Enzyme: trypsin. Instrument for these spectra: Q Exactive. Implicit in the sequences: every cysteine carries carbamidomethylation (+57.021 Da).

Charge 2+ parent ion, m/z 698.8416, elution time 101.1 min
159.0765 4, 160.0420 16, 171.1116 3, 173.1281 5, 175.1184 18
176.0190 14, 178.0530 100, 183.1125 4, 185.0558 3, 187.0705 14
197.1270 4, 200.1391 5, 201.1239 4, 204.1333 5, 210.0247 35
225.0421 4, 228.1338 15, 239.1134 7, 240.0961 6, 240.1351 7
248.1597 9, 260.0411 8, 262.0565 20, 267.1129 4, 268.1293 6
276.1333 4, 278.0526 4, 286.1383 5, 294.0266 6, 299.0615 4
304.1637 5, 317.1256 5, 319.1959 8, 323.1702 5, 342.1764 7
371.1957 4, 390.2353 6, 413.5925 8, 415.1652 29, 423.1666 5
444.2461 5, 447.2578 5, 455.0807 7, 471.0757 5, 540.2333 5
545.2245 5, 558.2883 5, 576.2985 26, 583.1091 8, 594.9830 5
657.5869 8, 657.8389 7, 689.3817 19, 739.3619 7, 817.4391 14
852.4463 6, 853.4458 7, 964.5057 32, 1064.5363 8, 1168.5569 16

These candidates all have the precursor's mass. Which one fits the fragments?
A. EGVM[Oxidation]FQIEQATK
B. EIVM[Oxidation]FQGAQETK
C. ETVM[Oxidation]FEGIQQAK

A
Count of matched b and y ions: 9 for A, 2 for B and 0 for C.

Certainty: almost certain
Ion assignments: 964.5057 is y8, 415.1652 is b4-H2O, 576.2985 is y5, 689.3817 is y6, 187.0705 is b2, 817.4391 is y7, 248.1597 is y2, 319.1959 is y3, 268.1293 is b3-H2O, 558.2883 is y5-H2O, 286.1383 is b3, 423.1666 is int M[Oxidation]FQ, 447.2578 is y4, 159.0765 is a2